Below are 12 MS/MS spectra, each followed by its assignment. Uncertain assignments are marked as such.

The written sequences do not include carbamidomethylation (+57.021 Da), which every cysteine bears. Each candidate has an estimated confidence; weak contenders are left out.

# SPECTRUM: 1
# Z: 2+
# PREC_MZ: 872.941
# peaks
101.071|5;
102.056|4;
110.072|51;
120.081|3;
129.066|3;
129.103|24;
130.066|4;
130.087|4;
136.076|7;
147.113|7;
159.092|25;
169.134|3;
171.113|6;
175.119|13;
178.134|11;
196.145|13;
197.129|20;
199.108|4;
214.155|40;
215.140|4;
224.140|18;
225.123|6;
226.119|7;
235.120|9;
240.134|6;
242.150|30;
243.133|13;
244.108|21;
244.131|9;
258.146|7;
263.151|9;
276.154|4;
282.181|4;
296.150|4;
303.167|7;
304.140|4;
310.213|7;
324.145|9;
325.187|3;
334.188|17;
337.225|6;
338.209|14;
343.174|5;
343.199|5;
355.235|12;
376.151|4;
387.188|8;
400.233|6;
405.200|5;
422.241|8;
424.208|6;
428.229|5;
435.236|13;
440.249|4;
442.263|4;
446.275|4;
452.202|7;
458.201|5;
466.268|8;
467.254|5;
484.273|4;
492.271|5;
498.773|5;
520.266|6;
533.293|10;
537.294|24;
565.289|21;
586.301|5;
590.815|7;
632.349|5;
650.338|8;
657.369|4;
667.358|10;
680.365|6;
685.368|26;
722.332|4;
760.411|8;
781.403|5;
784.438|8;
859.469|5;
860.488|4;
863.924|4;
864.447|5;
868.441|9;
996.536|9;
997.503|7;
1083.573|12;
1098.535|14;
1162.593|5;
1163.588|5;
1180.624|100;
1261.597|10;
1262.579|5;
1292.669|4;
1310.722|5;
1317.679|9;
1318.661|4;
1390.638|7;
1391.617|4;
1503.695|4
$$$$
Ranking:
  QLIEYTESTFKEEK - 90%
Peak assignments: 214.155 = a2; 242.150 = b2; 129.103 = y1-H2O; 224.140 = b2-H2O; 338.209 = b3-NH3; 1098.535 = y9; 355.235 = b3; 1261.597 = y10; 533.293 = y4; 868.441 = y7; 387.188 = y3-H2O; 466.268 = b4-H2O; 258.146 = y2-H2O; 1390.638 = y11; 136.076 = imm Y; 147.113 = y1; 680.365 = y5; 337.225 = b3-H2O; 225.123 = b2-NH3; 101.071 = a1; 781.403 = y6; 405.200 = y3; 467.254 = b4-NH3; 1503.695 = y12; 276.154 = y2; 130.087 = y1-NH3; 863.924 = precursor-H2O^2+; 484.273 = b4; 102.056 = imm E; 120.081 = imm F

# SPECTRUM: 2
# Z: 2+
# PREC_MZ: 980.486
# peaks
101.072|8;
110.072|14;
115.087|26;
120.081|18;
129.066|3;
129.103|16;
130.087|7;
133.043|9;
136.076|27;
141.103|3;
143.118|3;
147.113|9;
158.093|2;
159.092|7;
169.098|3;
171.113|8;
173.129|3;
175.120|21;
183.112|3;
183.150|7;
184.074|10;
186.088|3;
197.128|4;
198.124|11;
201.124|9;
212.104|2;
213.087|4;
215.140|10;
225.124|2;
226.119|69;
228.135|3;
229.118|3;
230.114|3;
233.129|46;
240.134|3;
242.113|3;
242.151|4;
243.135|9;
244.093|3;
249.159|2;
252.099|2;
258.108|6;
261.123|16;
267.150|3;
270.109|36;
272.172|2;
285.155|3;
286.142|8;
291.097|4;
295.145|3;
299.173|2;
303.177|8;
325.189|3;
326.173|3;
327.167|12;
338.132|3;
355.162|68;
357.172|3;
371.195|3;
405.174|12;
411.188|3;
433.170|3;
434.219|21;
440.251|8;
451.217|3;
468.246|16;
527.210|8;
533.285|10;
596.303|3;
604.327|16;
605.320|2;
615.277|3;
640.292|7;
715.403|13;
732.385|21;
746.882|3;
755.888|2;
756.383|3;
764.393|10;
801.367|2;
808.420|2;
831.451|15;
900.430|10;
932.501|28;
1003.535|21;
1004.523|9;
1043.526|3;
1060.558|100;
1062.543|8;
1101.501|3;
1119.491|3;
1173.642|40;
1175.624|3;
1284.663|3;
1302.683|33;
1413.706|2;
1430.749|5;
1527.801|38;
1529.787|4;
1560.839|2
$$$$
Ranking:
  GDPYPQEIGATVQAVMQR - 99%
Peak assignments: 1060.558 = y10; 226.119 = internal PQ; 355.162 = internal PQE; 233.129 = internal PY-CO; 1173.642 = y11; 1527.801 = y14; 270.109 = b3; 1302.683 = y12; 932.501 = y8; 136.076 = imm Y; 1003.535 = y9; 434.219 = y3; 732.385 = y6; 175.120 = y1; 468.246 = internal PQEI; 261.123 = internal PY; 604.327 = y5; 831.451 = y7; 405.174 = a4; 198.124 = internal PQ-CO; 533.285 = y4; 764.393 = y14^2+; 215.140 = internal EI-CO; 243.135 = internal EI; 201.124 = internal TV; 101.072 = imm Q; 303.177 = y2; 171.113 = internal IG; 258.108 = internal QE; 1430.749 = y13; 213.087 = internal DP; 242.151 = internal IGA; 433.170 = b4; 228.135 = internal VQ; 143.118 = internal IG-CO; 371.195 = internal QEI; 230.114 = internal GAT; 1284.663 = y12-H2O; 615.277 = internal PYPQE; 173.129 = internal TV-CO; 129.066 = internal GA; 596.303 = internal PQEIGA; 183.112 = internal TV-H2O; 242.113 = a3; 756.383 = y14-NH3^2+ 13C; 1043.526 = y10-NH3; 1413.706 = y13-NH3; 158.093 = y1-NH3; 212.104 = internal GAT-H2O; 225.124 = internal EI-H2O; 252.099 = b3-H2O; 755.888 = y14-NH3^2+; 299.173 = internal VQA

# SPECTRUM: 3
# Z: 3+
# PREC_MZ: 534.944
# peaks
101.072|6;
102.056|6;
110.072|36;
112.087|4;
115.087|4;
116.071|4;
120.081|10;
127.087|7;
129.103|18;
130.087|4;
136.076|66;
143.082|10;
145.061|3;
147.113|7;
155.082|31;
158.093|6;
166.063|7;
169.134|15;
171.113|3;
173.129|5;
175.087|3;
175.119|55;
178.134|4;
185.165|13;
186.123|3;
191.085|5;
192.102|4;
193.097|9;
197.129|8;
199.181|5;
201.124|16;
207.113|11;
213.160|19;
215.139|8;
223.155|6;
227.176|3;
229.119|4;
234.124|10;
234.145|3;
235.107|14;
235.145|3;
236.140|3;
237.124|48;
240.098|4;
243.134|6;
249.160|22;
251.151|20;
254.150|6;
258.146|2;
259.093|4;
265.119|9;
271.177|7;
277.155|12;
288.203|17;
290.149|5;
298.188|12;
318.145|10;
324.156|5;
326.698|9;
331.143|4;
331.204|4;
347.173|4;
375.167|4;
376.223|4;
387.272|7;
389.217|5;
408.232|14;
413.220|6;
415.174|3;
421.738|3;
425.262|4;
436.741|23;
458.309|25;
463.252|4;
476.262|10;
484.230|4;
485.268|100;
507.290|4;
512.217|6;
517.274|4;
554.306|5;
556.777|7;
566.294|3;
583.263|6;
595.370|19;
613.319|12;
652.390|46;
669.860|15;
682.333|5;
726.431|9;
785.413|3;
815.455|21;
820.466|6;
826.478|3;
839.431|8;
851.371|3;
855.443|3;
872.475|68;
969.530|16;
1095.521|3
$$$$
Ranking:
  TYIITADRDEHIR - 99%
Peak assignments: 136.076 = imm Y; 175.119 = y1; 237.124 = a2; 110.072 = imm H; 288.203 = y2; 669.860 = y11^2+; 408.232 = y3-NH3; 613.319 = y10^2+; 265.119 = b2; 556.777 = y9^2+; 271.177 = y2-NH3; 413.220 = y6^2+; 158.093 = y1-NH3; 102.056 = imm E; 554.306 = y4; 425.262 = y3; 112.087 = imm R-NH3; 1095.521 = y9-NH3

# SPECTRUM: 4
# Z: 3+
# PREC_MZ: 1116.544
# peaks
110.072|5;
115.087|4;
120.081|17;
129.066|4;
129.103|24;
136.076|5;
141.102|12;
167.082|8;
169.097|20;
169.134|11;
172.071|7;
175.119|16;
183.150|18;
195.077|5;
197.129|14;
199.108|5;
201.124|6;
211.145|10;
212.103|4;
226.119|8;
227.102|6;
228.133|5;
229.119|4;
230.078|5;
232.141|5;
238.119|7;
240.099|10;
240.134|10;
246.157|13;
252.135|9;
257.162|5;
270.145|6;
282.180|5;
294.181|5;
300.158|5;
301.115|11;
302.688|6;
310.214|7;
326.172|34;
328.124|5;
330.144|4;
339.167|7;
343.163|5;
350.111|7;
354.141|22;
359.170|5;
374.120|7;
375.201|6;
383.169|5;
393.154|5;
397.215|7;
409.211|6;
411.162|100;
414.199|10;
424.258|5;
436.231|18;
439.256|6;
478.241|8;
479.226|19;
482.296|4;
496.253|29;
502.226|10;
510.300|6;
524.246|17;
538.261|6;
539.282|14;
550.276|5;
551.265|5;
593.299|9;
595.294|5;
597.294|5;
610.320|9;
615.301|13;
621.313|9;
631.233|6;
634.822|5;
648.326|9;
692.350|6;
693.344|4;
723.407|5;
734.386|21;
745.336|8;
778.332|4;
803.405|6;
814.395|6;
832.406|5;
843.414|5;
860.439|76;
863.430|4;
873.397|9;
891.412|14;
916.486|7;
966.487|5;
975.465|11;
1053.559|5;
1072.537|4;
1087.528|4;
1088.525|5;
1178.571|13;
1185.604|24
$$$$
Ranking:
  EFKDEEIPVINDAILS[Phospho]PATPLDPAAANGFGR - 45%
  EFKDEEIPVINDAILSPAT[Phospho]PLDPAAANGFGR - 45%
Peak assignments under the best match: 860.439 = y9; 326.172 = internal PLD; 1185.604 = y12; 479.226 = y10-H2O^2+; 436.231 = y4; 120.081 = imm F; 175.119 = y1; 891.412 = b7; 539.282 = internal PVIND; 1178.571 = b21-NH3^2+; 301.115 = internal NDA; 975.465 = y10; 414.199 = internal INDA; 502.226 = b4-H2O; 240.134 = internal PAA; 873.397 = b7-H2O; 621.313 = y6; 252.135 = internal PAT-H2O; 610.320 = internal PVINDA; 593.299 = y12^2+; 374.120 = internal DEE; 310.214 = internal IPV; 439.256 = internal EIPV; 692.350 = y7; 270.145 = internal PAT; 550.276 = y5; 424.258 = internal PVIN; 634.822 = y13-H2O^2+; 343.163 = internal IND; 1088.525 = b9 13C; 843.414 = y9-NH3; 232.141 = y2; 300.158 = internal DAI; 778.332 = b6; 1087.528 = b9

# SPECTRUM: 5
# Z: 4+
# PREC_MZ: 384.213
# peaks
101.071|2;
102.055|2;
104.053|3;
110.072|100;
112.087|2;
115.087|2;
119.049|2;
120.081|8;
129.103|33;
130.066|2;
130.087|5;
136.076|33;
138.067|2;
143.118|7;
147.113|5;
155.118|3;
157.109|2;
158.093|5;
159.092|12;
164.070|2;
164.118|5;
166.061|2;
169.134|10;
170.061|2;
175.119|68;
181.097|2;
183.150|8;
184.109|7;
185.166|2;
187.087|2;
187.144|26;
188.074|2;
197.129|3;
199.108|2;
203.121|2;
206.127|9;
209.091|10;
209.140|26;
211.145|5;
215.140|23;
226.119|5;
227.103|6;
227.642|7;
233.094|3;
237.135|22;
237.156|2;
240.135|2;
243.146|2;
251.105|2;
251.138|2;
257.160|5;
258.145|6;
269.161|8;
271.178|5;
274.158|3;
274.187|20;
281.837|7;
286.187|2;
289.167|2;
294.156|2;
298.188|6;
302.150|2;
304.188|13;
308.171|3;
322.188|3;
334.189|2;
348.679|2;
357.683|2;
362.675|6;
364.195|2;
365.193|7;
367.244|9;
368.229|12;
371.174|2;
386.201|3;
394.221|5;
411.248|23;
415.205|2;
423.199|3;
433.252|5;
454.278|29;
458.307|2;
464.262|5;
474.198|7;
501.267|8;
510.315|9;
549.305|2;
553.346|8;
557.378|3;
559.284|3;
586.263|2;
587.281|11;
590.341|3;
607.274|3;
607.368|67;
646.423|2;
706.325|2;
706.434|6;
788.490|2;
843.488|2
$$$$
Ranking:
  NKYDGIHVPVHVR - 99%
Peak assignments: 110.072 = imm H; 175.119 = y1; 607.368 = y5; 136.076 = imm Y; 209.140 = internal HV-CO; 411.248 = y3; 237.135 = internal HV; 274.187 = y2; 304.188 = y5^2+; 169.134 = internal VP-CO; 206.127 = y3^2+; 510.315 = y4; 281.837 = y7^3+; 706.434 = y6; 158.093 = y1-NH3; 257.160 = y2-NH3; 394.221 = y3-NH3; 226.119 = b2-NH3; 308.171 = internal GIH; 590.341 = y5-NH3; 423.199 = internal DGIH; 197.129 = internal VP; 334.189 = internal HVP; 112.087 = imm R-NH3; 843.488 = y7; 157.109 = y1-H2O; 243.146 = b2

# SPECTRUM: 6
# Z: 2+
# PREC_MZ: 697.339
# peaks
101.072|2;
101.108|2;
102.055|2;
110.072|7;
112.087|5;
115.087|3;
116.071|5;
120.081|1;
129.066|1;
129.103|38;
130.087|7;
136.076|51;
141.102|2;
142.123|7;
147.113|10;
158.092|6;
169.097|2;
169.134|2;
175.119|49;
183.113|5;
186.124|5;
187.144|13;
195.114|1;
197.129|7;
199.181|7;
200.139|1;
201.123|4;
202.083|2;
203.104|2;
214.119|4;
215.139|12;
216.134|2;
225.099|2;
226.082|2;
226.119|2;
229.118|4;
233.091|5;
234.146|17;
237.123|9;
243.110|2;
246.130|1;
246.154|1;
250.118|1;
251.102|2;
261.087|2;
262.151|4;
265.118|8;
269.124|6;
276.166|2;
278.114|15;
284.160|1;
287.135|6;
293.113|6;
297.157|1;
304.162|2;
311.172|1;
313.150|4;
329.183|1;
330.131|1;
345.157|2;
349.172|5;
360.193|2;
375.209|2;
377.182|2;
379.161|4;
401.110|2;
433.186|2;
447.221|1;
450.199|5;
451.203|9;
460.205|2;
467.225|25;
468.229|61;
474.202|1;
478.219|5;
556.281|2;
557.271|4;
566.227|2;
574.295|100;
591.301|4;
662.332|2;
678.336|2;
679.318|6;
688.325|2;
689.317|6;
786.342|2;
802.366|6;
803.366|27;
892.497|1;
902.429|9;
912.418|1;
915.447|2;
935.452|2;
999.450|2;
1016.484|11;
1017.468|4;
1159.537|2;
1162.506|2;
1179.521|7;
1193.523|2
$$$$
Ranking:
  ITYNVNDPSQSR - 99%
Peak assignments: 574.295 = y5; 136.076 = imm Y; 175.119 = y1; 803.366 = y7; 278.114 = internal YN; 187.144 = a2; 215.139 = b2; 1016.484 = y9; 902.429 = y8; 237.123 = internal TY-CO; 265.118 = internal TY; 197.129 = b2-H2O; 158.092 = y1-NH3; 689.317 = y6; 802.366 = b7-H2O; 112.087 = imm R-NH3; 186.124 = internal NV-CO; 557.271 = y5-NH3; 313.150 = internal PSQ; 379.161 = internal TYN; 214.119 = internal NV; 262.151 = y2; 1162.506 = y10-NH3; 377.182 = internal YNV; 786.342 = y7-NH3; 688.325 = precursor-H2O^2+; 360.193 = b3-H2O; 556.281 = y5-H2O; 999.450 = y9-NH3; 101.072 = imm Q; 250.118 = internal YN-CO

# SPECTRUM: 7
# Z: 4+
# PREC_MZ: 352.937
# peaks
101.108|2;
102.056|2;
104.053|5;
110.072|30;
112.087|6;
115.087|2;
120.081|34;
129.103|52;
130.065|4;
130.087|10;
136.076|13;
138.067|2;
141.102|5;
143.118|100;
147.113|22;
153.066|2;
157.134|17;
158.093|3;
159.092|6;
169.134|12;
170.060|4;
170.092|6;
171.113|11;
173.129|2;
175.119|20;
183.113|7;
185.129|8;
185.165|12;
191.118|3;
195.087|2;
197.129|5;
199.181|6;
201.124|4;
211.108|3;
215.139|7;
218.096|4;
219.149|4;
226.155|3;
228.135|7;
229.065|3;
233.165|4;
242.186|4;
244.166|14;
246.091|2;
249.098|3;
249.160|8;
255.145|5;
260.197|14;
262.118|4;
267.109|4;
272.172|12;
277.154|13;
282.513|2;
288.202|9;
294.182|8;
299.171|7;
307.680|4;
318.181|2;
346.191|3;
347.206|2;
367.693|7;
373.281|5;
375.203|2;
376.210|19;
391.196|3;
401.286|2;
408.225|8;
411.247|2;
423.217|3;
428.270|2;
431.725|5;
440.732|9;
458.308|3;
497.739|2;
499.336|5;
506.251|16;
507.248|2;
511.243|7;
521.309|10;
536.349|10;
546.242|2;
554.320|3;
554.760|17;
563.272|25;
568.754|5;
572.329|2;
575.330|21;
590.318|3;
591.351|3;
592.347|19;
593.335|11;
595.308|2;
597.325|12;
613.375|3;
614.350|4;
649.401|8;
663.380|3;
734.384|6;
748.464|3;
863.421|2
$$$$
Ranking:
  GLLNMEHWRPR - 99%
Peak assignments: 143.118 = a2; 110.072 = imm H; 563.272 = y8^2+; 175.119 = y1; 376.210 = y5^2+; 554.760 = y8-NH3^2+; 506.251 = y7^2+; 597.325 = y4-NH3; 272.172 = y2; 171.113 = b2; 440.732 = y6^2+; 367.693 = y5-NH3^2+; 159.092 = imm W; 734.384 = y5-NH3; 112.087 = imm R-NH3; 104.053 = imm M; 431.725 = y6-H2O^2+; 255.145 = y2-NH3; 614.350 = y4; 307.680 = y4^2+; 158.093 = y1-NH3; 863.421 = y6-NH3; 411.247 = y3-NH3; 102.056 = imm E; 428.270 = y3; 497.739 = y7-NH3^2+

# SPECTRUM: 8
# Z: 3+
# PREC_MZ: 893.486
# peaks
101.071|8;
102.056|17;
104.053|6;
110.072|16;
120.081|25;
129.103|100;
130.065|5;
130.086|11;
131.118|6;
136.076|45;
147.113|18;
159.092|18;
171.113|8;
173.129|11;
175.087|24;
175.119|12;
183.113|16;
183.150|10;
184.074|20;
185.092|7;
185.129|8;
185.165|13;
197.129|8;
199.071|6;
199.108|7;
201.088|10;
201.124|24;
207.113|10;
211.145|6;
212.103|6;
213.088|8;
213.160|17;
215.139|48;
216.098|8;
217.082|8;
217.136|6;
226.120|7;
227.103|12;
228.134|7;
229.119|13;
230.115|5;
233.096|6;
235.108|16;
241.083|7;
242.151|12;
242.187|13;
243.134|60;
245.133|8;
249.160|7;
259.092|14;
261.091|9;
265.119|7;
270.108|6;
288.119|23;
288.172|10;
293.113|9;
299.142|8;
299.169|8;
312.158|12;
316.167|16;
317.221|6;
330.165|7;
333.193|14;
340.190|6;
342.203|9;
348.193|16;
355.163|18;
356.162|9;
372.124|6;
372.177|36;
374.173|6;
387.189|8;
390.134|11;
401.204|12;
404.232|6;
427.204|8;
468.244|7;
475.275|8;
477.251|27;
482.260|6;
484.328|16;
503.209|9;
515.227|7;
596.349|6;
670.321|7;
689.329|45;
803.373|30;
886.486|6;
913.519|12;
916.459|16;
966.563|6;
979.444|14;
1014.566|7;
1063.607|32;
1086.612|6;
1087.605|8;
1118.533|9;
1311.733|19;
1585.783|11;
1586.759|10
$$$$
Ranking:
  LSEAVLFSQTYKPSLTPELVAAWK - 90%
Peak assignments: 129.103 = y1-H2O; 136.076 = imm Y; 120.081 = imm F; 201.124 = b2; 288.119 = internal SEA; 1311.733 = y12; 159.092 = imm W; 147.113 = y1; 102.056 = imm E; 348.193 = internal LFS; 316.167 = y2-NH3; 183.113 = b2-H2O; 333.193 = y2; 312.158 = b3-H2O; 401.204 = b4; 913.519 = y8; 242.151 = internal VAA; 173.129 = a2; 130.086 = y1-NH3; 342.203 = internal ELV; 387.189 = internal SEAV; 101.071 = imm Q; 330.165 = b3; 1014.566 = y9; 270.108 = internal SEA-H2O; 482.260 = b5-H2O; 404.232 = y3; 340.190 = internal PEL

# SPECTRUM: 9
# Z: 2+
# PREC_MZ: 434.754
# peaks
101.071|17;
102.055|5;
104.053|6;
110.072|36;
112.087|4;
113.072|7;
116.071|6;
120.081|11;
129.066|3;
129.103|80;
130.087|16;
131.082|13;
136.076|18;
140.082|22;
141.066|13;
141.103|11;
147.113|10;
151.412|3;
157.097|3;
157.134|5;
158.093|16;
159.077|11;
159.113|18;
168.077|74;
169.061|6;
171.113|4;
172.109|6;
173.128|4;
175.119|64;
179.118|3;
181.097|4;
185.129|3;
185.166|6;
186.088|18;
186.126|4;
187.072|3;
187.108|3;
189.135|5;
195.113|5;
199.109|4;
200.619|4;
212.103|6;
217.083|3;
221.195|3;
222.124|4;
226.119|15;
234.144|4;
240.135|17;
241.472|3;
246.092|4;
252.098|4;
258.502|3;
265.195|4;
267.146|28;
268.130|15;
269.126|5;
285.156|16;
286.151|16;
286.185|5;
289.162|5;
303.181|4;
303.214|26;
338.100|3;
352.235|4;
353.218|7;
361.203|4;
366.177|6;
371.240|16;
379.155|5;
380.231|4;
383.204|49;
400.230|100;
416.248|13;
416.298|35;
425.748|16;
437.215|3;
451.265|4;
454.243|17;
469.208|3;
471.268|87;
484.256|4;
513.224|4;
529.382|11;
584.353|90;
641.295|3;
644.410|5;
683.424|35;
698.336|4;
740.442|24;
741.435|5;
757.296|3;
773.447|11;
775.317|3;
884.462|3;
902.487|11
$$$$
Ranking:
  QGGQLPLR - 85%
Peak assignments: 168.077 = b2-H2O; 175.119 = y1; 683.424 = y6; 740.442 = y7; 186.088 = b2; 101.071 = a1; 425.748 = precursor-H2O^2+; 158.093 = a2; 169.061 = b2-NH3; 112.087 = imm R-NH3; 484.256 = b5

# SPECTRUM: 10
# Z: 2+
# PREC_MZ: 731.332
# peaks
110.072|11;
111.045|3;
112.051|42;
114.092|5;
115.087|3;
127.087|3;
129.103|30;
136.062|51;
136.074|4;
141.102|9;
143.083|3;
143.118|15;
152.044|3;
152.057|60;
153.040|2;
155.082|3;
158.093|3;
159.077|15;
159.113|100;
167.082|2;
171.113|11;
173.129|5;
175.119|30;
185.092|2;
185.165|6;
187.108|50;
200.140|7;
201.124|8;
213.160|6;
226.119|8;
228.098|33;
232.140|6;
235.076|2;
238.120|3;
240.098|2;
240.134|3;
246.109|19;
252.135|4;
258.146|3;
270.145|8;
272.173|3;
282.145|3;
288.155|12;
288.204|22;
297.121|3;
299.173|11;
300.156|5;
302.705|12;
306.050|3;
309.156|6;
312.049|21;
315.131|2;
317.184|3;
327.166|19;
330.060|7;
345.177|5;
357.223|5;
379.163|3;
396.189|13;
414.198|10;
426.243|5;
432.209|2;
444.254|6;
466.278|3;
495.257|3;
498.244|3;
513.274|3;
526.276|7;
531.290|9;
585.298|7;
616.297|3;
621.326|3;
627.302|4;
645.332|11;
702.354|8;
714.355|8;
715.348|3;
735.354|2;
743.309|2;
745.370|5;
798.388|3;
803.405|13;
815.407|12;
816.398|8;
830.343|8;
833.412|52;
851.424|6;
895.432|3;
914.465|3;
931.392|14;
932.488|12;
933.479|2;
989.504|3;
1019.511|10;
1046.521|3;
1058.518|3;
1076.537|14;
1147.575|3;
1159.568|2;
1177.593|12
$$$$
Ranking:
  SVTGSVTSNSSS[Phospho]LR - 80%
  SVTGSVTSNSS[Phospho]SLR - 10%
Peak assignments under the best match: 159.113 = a2; 187.108 = b2; 228.098 = internal TGS-H2O; 175.119 = y1; 288.204 = y2; 246.109 = internal TGS; 327.166 = b4-H2O; 159.077 = internal TG; 931.392 = y8; 1076.537 = y11-H3PO4; 1177.593 = y12-H3PO4; 932.488 = y9-H3PO4; 288.155 = b3; 645.332 = y6-H3PO4; 414.198 = b5-H2O; 1019.511 = y10-H3PO4; 531.290 = y5-H3PO4; 270.145 = b3-H2O; 201.124 = internal VT; 830.343 = y7; 444.254 = y4-H3PO4; 345.177 = b4; 173.129 = internal VT-CO; 357.223 = y3-H3PO4; 158.093 = y1-NH3; 240.134 = internal VTG-H2O; 317.184 = a4; 258.146 = internal VTG; 743.309 = y6; 432.209 = b5

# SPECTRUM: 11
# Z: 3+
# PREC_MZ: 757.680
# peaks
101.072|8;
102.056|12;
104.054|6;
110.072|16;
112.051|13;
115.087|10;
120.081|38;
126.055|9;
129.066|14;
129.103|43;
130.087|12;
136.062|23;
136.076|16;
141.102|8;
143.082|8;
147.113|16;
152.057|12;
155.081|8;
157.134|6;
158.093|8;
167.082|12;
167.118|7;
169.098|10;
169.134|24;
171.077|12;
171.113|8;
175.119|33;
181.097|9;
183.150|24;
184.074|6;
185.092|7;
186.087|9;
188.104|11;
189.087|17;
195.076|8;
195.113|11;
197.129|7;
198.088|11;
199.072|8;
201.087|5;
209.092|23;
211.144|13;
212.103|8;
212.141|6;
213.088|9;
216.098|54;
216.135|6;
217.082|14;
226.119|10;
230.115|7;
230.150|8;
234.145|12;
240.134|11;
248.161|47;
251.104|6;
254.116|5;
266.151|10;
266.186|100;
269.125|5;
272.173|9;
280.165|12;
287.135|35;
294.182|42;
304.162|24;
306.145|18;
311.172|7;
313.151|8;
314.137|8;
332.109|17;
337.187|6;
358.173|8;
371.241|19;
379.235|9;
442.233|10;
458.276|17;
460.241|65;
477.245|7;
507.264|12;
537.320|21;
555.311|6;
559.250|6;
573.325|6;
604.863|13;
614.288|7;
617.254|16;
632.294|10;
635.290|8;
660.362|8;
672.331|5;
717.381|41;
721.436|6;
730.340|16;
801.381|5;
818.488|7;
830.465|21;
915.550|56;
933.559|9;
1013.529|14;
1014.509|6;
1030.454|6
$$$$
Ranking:
  TNAANSPS[Phospho]VAAS[Phospho]PLLGSLPDTK - 75%
  TNAANS[Phospho]PSVAAS[Phospho]PLLGSLPDTK - 20%
Peak assignments under the best match: 460.241 = y4; 216.098 = b2; 248.161 = y2; 129.103 = y1-H2O; 717.381 = y7; 287.135 = b3; 830.465 = y8; 147.113 = y1; 130.087 = y1-NH3; 198.088 = b2-H2O; 188.104 = a2; 442.233 = y4-H2O; 199.072 = b2-NH3; 660.362 = y6; 314.137 = internal PDT; 230.150 = y2-H2O; 358.173 = b4; 555.311 = y5-H2O; 573.325 = y5; 559.250 = b6; 269.125 = b3-H2O

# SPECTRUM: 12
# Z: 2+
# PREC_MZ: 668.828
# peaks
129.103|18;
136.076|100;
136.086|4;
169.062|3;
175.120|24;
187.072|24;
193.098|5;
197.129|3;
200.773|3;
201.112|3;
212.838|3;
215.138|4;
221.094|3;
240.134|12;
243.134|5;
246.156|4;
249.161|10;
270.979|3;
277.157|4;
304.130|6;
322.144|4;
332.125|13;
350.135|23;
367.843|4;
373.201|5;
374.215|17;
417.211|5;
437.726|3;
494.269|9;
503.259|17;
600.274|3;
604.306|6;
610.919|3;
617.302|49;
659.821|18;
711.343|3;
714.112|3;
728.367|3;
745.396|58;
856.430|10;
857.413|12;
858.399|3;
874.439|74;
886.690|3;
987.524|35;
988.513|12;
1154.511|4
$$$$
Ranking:
  EGYLEKNEQAR - 99%
Peak assignments: 136.076 = imm Y; 874.439 = y7; 745.396 = y6; 617.302 = y5; 987.524 = y8; 175.120 = y1; 187.072 = b2; 350.135 = b3; 659.821 = precursor-H2O^2+; 374.215 = y3; 503.259 = y4; 332.125 = b3-H2O; 857.413 = y7-NH3; 856.430 = y7-H2O; 249.161 = internal YL-CO; 494.269 = y8^2+; 604.306 = y10^2+; 243.134 = internal LE; 193.098 = internal GY-CO; 373.201 = y6^2+; 246.156 = y2; 215.138 = internal LE-CO; 277.157 = internal YL; 322.144 = a3; 728.367 = y6-NH3; 437.726 = y7^2+; 169.062 = b2-H2O; 600.274 = y5-NH3; 221.094 = internal GY

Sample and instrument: Origin (species): Neurospora crassa. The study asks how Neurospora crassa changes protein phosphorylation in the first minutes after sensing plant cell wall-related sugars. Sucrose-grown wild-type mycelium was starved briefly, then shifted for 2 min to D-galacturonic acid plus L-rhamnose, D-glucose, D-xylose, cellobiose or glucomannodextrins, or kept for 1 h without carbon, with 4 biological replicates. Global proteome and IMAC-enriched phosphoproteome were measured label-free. The digestion used trypsin. Which instrument? Q Exactive.